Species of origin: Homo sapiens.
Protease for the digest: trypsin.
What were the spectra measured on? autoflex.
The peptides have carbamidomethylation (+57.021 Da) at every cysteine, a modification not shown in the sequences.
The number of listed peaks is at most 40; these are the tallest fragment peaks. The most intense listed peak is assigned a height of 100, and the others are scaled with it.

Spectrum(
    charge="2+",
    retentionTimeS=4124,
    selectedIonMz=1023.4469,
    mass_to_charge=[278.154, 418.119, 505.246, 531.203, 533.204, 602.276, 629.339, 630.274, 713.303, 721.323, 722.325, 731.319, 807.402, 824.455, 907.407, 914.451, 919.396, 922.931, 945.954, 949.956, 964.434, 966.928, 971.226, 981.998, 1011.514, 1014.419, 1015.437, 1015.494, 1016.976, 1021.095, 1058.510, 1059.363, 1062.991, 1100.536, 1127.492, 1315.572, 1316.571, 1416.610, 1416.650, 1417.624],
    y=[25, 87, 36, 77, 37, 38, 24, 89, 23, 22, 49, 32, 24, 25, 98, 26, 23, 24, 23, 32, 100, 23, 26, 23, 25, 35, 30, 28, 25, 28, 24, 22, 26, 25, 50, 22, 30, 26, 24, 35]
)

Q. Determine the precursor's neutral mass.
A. (m/z − 1.00728) × 2 = 2044.879 Da.

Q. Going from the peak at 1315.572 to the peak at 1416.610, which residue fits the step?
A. Subtraction gives 101.038, which matches the residue mass of threonine (T) (101.048).

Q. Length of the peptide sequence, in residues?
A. Residue count: 17.

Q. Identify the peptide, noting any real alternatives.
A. {"PCCIVTSTYGWTANMER": "secure, 99%"}

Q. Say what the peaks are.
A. y8 964.434; y7 907.407; b5 630.274; b3 418.119; b4 531.203; y9 1127.492; y5-H2O 602.276; y12+i 1417.624; b6 731.319; y11+i 1316.571; y12 1416.610; b8 919.396; b6-H2O 713.303; y6 721.323; y11 1315.572

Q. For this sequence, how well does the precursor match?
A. From the calculated m/z, 1023.4475, an error of -0.6 ppm follows.